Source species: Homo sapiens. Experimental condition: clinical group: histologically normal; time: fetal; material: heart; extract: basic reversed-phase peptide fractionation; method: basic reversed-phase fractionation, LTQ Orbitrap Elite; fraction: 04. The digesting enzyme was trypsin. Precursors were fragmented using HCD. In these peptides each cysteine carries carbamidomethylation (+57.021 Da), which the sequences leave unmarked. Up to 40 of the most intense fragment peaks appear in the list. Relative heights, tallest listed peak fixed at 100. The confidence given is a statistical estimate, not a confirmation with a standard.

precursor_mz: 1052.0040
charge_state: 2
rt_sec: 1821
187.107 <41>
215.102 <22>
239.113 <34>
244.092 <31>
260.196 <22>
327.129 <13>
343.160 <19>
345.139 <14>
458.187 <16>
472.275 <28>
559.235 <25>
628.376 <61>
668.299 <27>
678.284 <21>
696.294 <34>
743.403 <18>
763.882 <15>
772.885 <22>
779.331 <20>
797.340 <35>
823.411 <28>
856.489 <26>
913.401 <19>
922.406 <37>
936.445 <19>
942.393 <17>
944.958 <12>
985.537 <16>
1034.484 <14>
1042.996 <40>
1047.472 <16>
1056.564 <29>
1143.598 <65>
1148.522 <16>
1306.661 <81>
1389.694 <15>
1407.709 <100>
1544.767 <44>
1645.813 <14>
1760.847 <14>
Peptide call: DVQDTHTYSAELDRPDIK - 99%
Formula: C89H139N25O34
Monoisotopic mass: 2101.9916 Da
Precursor error: +0.9 ppm
Intensity explained: 96%
Cleavages seen: 14 of 17
From protein: Nebulette (NEBL, O76041)
Position in protein: 166-183
Neutral mass: 2101.993 Da
Peak assignments: 260.196 is y2 +IK, 472.275 is y4 +PD, 628.376 is y5 +R, 743.403 is y6 +D, 856.489 is y7 +L, 985.537 is y8 +E, 1056.564 is y9 +A, 1143.598 is y10 +S, 1306.661 is y11 +Y, 1407.709 is y12 +T, 1544.767 is y13 +H, 772.885 is y13++, 1645.813 is y14 +T, 823.411 is y14++, 1760.847 is y15 +D, 944.958 is y16++ +Q, 215.102 is b2 +DV, 343.160 is b3 +Q, 458.187 is b4 +D, 559.235 is b5 +T, 696.294 is b6 +H, 797.340 is b7 +T, 922.406 is b16++, 1389.694 is y12-H2O, 763.882 is y13-H2O++, 936.445 is y16-NH3++, 678.284 is b6-H2O, 779.331 is b7-H2O, 942.393 is b8-H2O, 913.401 is b16-H2O++, 187.107 is a2, 668.299 is a6, 1042.996 is parent-H2O++, 239.113 is int TH, 244.092 is int QD, 327.129 is int QDT-H2O, 345.139 is int QDT